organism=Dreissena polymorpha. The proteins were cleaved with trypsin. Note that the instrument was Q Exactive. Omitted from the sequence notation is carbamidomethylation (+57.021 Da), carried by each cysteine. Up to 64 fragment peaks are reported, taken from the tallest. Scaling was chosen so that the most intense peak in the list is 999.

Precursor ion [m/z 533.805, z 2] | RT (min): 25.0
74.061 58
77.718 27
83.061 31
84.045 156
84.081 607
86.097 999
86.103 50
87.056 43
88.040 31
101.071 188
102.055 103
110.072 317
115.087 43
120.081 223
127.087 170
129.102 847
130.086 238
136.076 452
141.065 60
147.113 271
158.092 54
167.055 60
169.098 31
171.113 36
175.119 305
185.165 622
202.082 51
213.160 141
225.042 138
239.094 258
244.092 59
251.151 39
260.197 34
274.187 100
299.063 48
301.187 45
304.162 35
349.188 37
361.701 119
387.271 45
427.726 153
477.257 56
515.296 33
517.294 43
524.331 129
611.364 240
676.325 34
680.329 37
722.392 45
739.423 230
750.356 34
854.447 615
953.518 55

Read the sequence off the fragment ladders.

The neutral mass calculated from the precursor m/z 533.805 and charge 2+ is 1065.595 Da.

y ladder (C-terminus first), start = water + proton (19.018):
y1 175.119: +156.101 = R
y2 274.187: +99.068 = V
y3 387.271: +113.084 = L/I
y4 524.331: +137.060 = H
y5 611.364: +87.033 = S
y6 739.423: +128.059 = Q
y7 854.447: +115.024 = D
y8 953.518: +99.071 = V
Going from the last y ion to the whole peptide (MH+): 113.08 = L/I

b series, read from the N-terminus, starting from a proton (1.007):
b2 213.160: +212.153 = a gap that may be L/I + V (this step gives no order)
b? 680.329: +467.169 = a gap that this step does not resolve
Subtract the last b ion from the whole peptide (MH+, less water): 368.26 = a gap that this step does not resolve

So the match is LVDQSHIVR, and its mass works out to 1065.593 Da. Telling L from I takes more than these masses.

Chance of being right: 99%
Ion assignments: Q-NH3 immonium at 84.045 | L/I immonium at 86.097 | D immonium at 88.040 | Q immonium at 101.071 | H immonium at 110.072 | y1-NH3 at 158.092 | y1 at 175.119 | a2 at 185.165 | b2 at 213.160 | internal DQ at 244.092 | internal HI at 251.151 | y2 at 274.187 | y6-NH3^2+ at 361.701 | y3 at 387.271 | y7^2+ at 427.726 | y8^2+ at 477.257 | y4 at 524.331 | y5 at 611.364 | b6 at 680.329 | y6-NH3 at 722.392 | y6 at 739.423 | y7 at 854.447 | y8 at 953.518